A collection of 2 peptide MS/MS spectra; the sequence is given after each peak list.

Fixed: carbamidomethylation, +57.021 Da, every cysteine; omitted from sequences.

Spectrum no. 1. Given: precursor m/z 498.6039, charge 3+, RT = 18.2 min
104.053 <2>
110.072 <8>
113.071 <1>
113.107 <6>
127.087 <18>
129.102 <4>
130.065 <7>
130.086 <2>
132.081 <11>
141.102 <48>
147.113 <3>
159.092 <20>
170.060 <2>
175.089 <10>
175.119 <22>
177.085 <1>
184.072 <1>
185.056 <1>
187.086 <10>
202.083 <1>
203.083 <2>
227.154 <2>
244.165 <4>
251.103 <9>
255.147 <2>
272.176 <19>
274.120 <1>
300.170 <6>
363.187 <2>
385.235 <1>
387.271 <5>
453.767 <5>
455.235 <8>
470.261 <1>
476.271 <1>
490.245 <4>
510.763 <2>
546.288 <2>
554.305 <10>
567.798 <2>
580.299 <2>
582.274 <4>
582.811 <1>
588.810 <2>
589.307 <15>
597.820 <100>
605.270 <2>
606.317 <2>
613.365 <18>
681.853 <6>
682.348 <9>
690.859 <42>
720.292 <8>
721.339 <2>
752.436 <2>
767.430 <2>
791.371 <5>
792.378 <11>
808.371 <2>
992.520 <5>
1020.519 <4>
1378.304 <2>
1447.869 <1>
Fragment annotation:
m/z 110.072: imm(H)
m/z 159.092: imm(W)
m/z 175.119: y1
m/z 184.072: internal SN-H2O
m/z 202.083: internal SN
m/z 272.176: a2
m/z 274.120: internal WS
m/z 300.170: b2
m/z 385.235: y6^2
m/z 387.271: y3
m/z 453.767: y7^2
m/z 554.305: y9^2
m/z 588.810: y10-H2O^2
m/z 589.307: y10-NH3^2
m/z 597.820: y10^2
m/z 613.365: y5
m/z 681.853: y11-H2O^2
m/z 682.348: y11-NH3^2
m/z 690.859: y11^2
m/z 752.436: y6-NH3
Top hit: LWSNSHRPELVR, probability 99%
Calculated mass: 1492.7899 Da; Mass error: -0.0 ppm; Residues the ladder does not order: N4-S5, P8-E9, L10-V11

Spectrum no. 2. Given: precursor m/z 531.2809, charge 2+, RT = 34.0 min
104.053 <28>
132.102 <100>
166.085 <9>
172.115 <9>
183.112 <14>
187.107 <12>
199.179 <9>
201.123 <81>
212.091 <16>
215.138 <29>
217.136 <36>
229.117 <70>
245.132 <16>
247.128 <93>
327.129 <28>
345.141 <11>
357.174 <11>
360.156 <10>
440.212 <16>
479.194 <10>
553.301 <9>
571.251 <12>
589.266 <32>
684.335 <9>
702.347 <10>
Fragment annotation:
m/z 104.053: imm(M)
m/z 132.102: y1
m/z 215.138: internal TL
m/z 217.136: a2
m/z 229.117: y2-H2O
m/z 245.132: b2
m/z 247.128: y2
m/z 327.129: internal DQT-H2O
m/z 345.141: internal DQT
m/z 357.174: internal LDQ
m/z 360.156: b3
m/z 571.251: b5-H2O
m/z 589.266: b5
m/z 684.335: b6-H2O
m/z 702.347: b6
Top hit: MLDQTLLDL, probability 99%
Calculated mass: 1060.5474 Da; Mass error: -0.2 ppm; Termini: one end was not made by the enzyme; Residues the ladder does not order: M1-L2, Q4-T5

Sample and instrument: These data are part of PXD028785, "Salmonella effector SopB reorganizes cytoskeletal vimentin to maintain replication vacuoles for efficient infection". The analysed material came from Homo sapiens. Cells lysed in NP40 buffer; anti-vimentin immunoprecipitation on Protein G Dynabeads; eluted in SDT buffer; LC-MS/MS on Q Exactive HF. Conditions of this sample: material: cell lysate; extract: anti-vimentin immunoprecipitation. Proteins were digested with trypsin. Mass spectrometer Q Exactive HF, fragmentation HCD.